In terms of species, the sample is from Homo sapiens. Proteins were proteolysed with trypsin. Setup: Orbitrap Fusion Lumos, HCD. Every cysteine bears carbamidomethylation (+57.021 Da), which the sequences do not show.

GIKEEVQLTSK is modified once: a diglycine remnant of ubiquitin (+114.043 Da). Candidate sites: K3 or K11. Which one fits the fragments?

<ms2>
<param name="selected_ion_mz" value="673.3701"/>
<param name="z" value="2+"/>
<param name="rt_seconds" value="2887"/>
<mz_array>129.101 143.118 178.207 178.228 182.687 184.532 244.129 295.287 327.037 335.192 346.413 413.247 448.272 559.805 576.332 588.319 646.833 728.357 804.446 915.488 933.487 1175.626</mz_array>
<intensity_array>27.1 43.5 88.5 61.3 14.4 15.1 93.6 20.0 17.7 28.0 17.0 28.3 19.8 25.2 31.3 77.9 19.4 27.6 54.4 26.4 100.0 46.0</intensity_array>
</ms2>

For y5 at 576.332, y7 at 804.446 and y8 at 933.487, K3 gives a match and placement on K11 gives none. The site is K3, that is, GIK(+114.04)EEVQLTSK.

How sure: 99%
Fragment annotation: 129.101 [y1-H2O], 143.118 [a2], 335.192 [y3], 413.247 [b3], 448.272 [y4], 576.332 [y5], 588.319 [y9++], 804.446 [y7], 915.488 [y8-H2O], 933.487 [y8], 1175.626 [y9]